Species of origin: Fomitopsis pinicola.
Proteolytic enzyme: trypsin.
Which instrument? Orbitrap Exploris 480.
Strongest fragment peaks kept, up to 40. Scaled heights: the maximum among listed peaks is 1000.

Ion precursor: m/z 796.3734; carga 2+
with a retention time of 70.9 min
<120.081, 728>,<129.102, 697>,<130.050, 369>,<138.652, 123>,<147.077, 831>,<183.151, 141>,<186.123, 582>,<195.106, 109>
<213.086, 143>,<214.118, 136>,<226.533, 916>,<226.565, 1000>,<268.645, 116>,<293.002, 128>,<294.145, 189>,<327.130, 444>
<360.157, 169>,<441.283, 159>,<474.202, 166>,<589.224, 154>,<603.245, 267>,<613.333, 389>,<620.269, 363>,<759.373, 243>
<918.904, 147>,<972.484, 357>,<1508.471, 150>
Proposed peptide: NVKVGDPFDPDNFQ (90%)
Modifications: none
Molecular formula: C71H102N18O24
Matched intensity: 57%
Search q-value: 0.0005
Measured neutral mass: 1590.732 Da
Termini: one end was not made by the enzyme
Matched peaks:
* 120.081 = imm(F)
* 130.050 = y1-NH3
* 147.077 = y1
* 186.123 = a2
* 213.086 = int(DP)
* 214.118 = b2
* 294.145 = y2
* 327.130 = int(PDN)
* 360.157 = int(DPF)
* 441.283 = b4
* 474.202 = int(PDNF)
* 603.245 = y5-NH3
* 613.333 = b6
* 620.269 = y5
* 972.484 = b9